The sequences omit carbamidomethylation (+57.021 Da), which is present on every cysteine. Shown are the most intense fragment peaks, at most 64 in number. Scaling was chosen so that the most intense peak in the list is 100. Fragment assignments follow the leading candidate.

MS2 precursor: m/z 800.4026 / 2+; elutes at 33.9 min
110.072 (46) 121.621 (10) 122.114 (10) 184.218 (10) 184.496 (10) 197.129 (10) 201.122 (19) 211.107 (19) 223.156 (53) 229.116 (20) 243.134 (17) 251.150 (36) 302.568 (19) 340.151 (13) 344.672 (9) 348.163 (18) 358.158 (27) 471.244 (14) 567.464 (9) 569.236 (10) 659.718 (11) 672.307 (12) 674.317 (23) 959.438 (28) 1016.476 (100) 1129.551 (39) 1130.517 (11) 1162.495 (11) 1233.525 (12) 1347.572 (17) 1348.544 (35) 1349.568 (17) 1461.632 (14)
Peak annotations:
| m/z | ion |
|---|---|
| 674.317 | y6 |
| 959.438 | y9 +GEV |
| 1016.476 | y10 +G |
| 1129.551 | y11 +L |
| 229.116 | b2 +EV |
| 358.158 | b3 +E |
| 471.244 | b4 +L |
| 211.107 | b2-H2O |
| 340.151 | b3-H2O |
| 201.122 | a2 |
| 243.134 | internal-EL |
| 110.072 | immonium H |
Putative IDs:
1) EVELLGGEVSSTHSR [0.90]
Precursor error: +0.4 ppm
Matched intensity: 51%
Backbone bonds with an ion: 6 of 14
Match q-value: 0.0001
Precursor neutral mass: 1598.791 Da

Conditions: In terms of species, the sample is from Aspergillus brasiliensis CBS 101740. The sample: strain: CBS 101740; material: conidia; treatment: pulsed light; dose: 1.24 J/cm2. Proteins were subjected to digestion with trypsin. The mass spectrometer was Q Exactive HF.